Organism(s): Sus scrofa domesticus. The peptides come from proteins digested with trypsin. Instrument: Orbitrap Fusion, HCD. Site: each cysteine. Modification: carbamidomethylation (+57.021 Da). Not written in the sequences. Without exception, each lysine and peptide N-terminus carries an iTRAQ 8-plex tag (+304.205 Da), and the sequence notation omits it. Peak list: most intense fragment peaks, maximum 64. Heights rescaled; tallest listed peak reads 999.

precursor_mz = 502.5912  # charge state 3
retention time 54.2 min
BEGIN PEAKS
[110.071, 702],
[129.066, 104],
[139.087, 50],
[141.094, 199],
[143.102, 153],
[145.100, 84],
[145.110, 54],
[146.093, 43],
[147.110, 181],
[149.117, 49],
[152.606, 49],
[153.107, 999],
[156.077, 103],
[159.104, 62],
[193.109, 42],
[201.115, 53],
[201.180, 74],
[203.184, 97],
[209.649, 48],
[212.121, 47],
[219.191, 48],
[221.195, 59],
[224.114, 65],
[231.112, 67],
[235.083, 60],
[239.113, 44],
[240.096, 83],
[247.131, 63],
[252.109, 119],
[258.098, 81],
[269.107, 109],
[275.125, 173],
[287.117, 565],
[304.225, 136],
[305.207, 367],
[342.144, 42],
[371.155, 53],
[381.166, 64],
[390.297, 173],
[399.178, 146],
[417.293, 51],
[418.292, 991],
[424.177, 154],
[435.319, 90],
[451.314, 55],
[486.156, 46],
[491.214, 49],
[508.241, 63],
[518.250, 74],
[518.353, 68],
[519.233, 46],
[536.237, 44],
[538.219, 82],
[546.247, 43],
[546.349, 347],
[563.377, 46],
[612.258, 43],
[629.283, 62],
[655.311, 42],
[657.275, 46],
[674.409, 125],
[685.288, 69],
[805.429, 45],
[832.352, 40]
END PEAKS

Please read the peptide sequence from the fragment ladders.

Precursor at m/z 502.5912 and 3+, hence neutral mass 1504.752 Da.

y ladder (C-terminus first), start = water + proton (19.018):
y2 287.117: +268.099 = a mass that would fit H + M
y3 424.177: +137.060 = H
y4 538.219: +114.042 = N
y5 685.288: +147.069 = F
y6 832.352: +147.064 = F
Step from the final y ion to the whole peptide (MH+): 673.41 = a stretch that the mass alone does not identify

b series, reading in from the N-terminus, initial value a proton (1.007):
b1 418.292: +417.285 = L/I with the terminal +304.21
b2 546.349: +128.057 = Q
b3 674.409: +128.060 = Q

Partial sequence: LQQFFNH[gap 268.099]. Read L as L or I.

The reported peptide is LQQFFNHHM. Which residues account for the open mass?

HM accounts for the 268.099 gap (calc. 268.099).
Calculated mass 1504.755 Da; observed 1504.752 Da.

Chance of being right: 0.99
Peak labels: 110.07 = H immonium, 269.11 = y2-18, 287.12 = y2, 390.30 = a1, 399.18 = internal FNH, 418.29 = b1, 424.18 = y3, 518.35 = a2, 536.24 = y8-17^2, 538.22 = y4, 546.25 = internal FFNH, 546.35 = b2, 674.41 = b3, 685.29 = y5, 832.35 = y6